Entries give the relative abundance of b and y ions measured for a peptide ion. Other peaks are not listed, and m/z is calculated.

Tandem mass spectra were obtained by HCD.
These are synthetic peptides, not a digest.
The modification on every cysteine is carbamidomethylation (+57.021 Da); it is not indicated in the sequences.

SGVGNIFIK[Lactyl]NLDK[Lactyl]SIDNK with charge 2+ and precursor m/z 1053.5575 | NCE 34
145.061=6% (b2)
147.113=18% (y1)
244.129=31% (b3)
261.156=60% (y2)
301.151=12% (b4)
376.183=47% (y3)
415.194=35% (b5)
489.267=22% (y4)
528.278=47% (b6)
576.299=64% (y5)
675.346=12% (b7)
776.415=64% (y6)
788.430=5% (b8)
846.464=25% (y13^2+)
891.442=50% (y7)
988.546=5% (b9)
1004.526=31% (y8)
1118.569=80% (y9)
1215.673=4% (b11)
1318.685=100% (y10)
1431.769=54% (y11)
1578.837=71% (y12)
1691.921=28% (y13)
1862.986=4% (y15)

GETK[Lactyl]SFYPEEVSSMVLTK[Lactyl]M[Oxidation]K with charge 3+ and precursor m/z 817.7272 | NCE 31
147.113=95% (y1)
187.071=28% (b2)
294.148=31% (y2)
469.756=4% (y7^2+)
491.729=11% (b8^2+)
494.264=59% (y3)
595.312=61% (y4)
606.322=8% (y10^2+)
620.772=9% (b10^2+)
670.306=9% (b11^2+)
708.396=100% (y5)
722.336=30% (b6)
783.891=48% (y13^2+)
807.464=69% (y6)
865.423=10% (y14^2+)
885.399=52% (b7)
938.505=22% (y7)
1025.537=7% (y8)
1112.569=39% (y9)
1211.637=13% (y10)
1340.680=9% (y11)
1513.669=8% (b13)

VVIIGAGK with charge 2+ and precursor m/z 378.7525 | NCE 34
147.113=17% (y1)
199.144=38% (b2)
204.134=50% (y2)
275.171=26% (y3)
312.228=2% (b3)
332.193=100% (y4)
445.277=56% (y5)
558.361=49% (y6)
657.429=9% (y7)

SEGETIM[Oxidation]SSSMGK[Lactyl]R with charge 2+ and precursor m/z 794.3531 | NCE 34
175.119=20% (y1)
217.082=29% (b2)
274.103=34% (b3)
403.146=8% (b4)
432.257=17% (y3)
486.218=9% (y8^2+)
504.194=8% (b5)
563.297=15% (y4)
650.329=31% (y5)
737.361=44% (y6)
824.393=100% (y7)
971.428=94% (y8)
1084.513=33% (y9)
1185.560=37% (y10)
1371.624=13% (y12)

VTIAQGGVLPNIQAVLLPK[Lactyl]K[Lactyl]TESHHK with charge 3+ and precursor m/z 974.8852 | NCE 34
201.123=13% (b2)
284.172=4% (y2)
314.207=8% (b3)
385.245=7% (b4)
421.231=3% (y3)
508.263=7% (y4)
513.303=3% (b5)
618.323=7% (y9^2+)
627.346=2% (b7)
674.865=3% (y10^2+)
726.414=3% (b8)
738.353=7% (y6)
839.499=5% (b9)
937.031=3% (y15^2+)
938.469=6% (y7)
1042.579=14% (y17^2+)
1099.121=4% (y18^2+)
1138.585=4% (y8)
1163.678=3% (b12)
1205.676=2% (y21^2+)
1235.638=100% (y9)
1348.722=27% (y10)
1461.806=26% (y11)
1560.874=11% (y12)
1631.911=12% (y13)
1759.970=6% (y14)

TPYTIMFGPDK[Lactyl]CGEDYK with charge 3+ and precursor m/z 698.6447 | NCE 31
147.113=71% (y1)
199.108=25% (b2)
213.105=4% (y3^2+)
310.176=100% (y2)
362.171=18% (b3)
425.203=15% (y3)
463.219=34% (b4)
554.246=8% (y4)
576.303=39% (b5)
611.267=71% (y5)
620.761=22% (y10^2+)
662.318=14% (b11^2+)
694.295=14% (y11^2+)
707.343=26% (b6)
854.412=15% (b7)
911.433=12% (b8)
1008.486=5% (b9)
1123.513=4% (b10)
1240.515=15% (y10)
1323.629=1% (b11)

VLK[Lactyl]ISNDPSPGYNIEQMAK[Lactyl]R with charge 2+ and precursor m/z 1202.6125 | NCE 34
175.119=37% (y1)
213.160=7% (b2)
413.276=100% (b3)
446.272=10% (y3)
577.313=12% (y4)
689.843=4% (y11^2+)
705.371=14% (y5)
834.414=10% (y6)
947.498=4% (y7)
1061.541=12% (y8)
1378.678=53% (y11)
1465.710=7% (y12)
1562.763=94% (y13)
1878.865=9% (y16)

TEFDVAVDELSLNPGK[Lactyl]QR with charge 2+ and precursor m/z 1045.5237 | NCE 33
175.119=33% (y1)
231.098=54% (b2)
303.178=9% (y2)
493.193=22% (b4)
592.261=12% (b5)
657.368=100% (y5)
663.298=20% (b6)
771.411=41% (y6)
884.495=19% (y7)
930.479=15% (y16^2+)
971.527=57% (y8)
1084.611=24% (y9)
1213.654=27% (y10)
1328.680=74% (y11)
1427.749=44% (y12)
1498.786=51% (y13)
1597.854=9% (y14)

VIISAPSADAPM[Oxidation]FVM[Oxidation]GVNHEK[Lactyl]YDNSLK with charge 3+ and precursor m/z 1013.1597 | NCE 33
147.113=10% (y1)
213.160=100% (b2)
260.197=8% (y2)
326.244=14% (b3)
347.229=14% (y3)
413.276=12% (b4)
461.272=26% (y4)
484.313=5% (b5)
576.299=14% (y5)
660.315=2% (y10^2+)
739.362=20% (y6)
811.878=3% (y13^2+)
861.412=3% (y14^2+)
934.946=3% (y15^2+)
939.478=15% (y7)
985.479=4% (b19^2+)
1008.464=3% (y16^2+)
1056.990=23% (y17^2+)
1068.521=15% (y8)
1092.509=13% (y18^2+)
1150.022=4% (y19^2+)
1185.541=5% (y20^2+)
1205.580=21% (y9)
1229.057=3% (y21^2+)
1277.583=17% (y22^2+)
1313.102=3% (y23^2+)
1319.623=17% (y10)
1356.618=3% (y24^2+)
1389.641=6% (b25^2+)
1418.691=3% (y11)
1475.713=19% (y12)
1622.748=10% (y13)
1721.816=3% (y14)

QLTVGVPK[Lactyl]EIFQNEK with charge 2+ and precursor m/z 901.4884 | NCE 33
147.113=5% (y1)
242.150=16% (b2)
276.155=2% (y2)
343.198=11% (b3)
390.198=8% (y3)
442.266=1% (b4)
499.287=5% (b5)
518.257=8% (y4)
554.288=1% (y8^2+)
598.356=2% (b6)
602.814=16% (y9^2+)
665.325=24% (y5)
778.409=12% (y6)
907.452=11% (y7)
1107.568=4% (y8)
1204.621=100% (y9)
1303.689=6% (y10)
1360.711=23% (y11)
1459.779=7% (y12)
1560.827=9% (y13)

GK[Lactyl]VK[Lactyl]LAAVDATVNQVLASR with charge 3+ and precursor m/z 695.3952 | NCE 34
175.119=16% (y1)
258.145=38% (b2)
262.151=15% (y2)
333.188=26% (y3)
335.710=1% (b5^2+)
357.213=18% (b3)
371.229=13% (b6^2+)
406.747=8% (b7^2+)
446.272=43% (y4)
456.282=6% (b8^2+)
513.795=2% (b9^2+)
545.341=34% (y5)
557.329=17% (b4)
670.413=16% (b5)
673.399=22% (y6)
741.451=28% (b6)
770.422=12% (b14^2+)
787.442=100% (y7)
812.488=38% (b7)
886.510=39% (y8)
911.556=17% (b8)
987.558=27% (y9)
1026.583=5% (b9)
1058.595=14% (y10)
1097.620=2% (b10)
1173.622=25% (y11)
1272.691=6% (y12)
1343.728=2% (y13)
1414.765=2% (y14)

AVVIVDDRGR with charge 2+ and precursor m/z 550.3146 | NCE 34
171.113=92% (b2)
175.119=22% (y1)
232.140=24% (y2)
270.181=100% (b3)
309.651=7% (y5^2+)
359.186=10% (y6^2+)
383.265=29% (b4)
388.242=67% (y3)
415.728=36% (y7^2+)
465.262=87% (y8^2+)
482.334=6% (b5)
503.268=33% (y4)
514.796=20% (y9^2+)
597.361=3% (b6)
618.295=17% (y5)
712.388=4% (b7)
717.364=25% (y6)
830.448=25% (y7)
868.489=5% (b8)
925.510=4% (b9)
929.516=33% (y8)